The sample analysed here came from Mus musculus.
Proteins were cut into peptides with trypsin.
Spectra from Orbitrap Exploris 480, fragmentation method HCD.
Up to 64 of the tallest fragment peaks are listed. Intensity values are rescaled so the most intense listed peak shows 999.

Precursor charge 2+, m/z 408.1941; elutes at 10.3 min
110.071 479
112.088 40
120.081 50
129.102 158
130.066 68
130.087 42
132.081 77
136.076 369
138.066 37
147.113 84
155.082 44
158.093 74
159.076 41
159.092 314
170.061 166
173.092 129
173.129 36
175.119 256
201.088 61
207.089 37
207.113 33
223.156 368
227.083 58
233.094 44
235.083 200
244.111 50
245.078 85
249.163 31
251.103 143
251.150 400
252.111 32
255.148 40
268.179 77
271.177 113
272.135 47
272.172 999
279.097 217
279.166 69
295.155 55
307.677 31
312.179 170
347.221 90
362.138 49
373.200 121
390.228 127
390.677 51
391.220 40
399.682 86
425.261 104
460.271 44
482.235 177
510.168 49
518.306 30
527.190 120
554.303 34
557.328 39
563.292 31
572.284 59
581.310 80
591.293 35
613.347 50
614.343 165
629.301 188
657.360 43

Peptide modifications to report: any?
Negative.

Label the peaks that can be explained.
* 175.119 = y1 +R
* 272.172 = y2 +P
* 572.284 = y5 +QGD
* 629.301 = y6 +G
* 244.111 = b2 +WG
* 158.093 = y1-NH3
* 255.148 = y2-NH3
* 527.190 = b5-NH3
* 399.682 = p-NH3++
* 112.088 = Imm-R-NH3
* 159.092 = Imm-W

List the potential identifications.
1) WGQGDPR: high

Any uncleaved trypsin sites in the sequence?
The peptide contains none.

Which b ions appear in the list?
b2.

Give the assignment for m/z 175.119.
The peak at m/z 175.119 is the ion y1, which here means the last residue (R), charge 1+.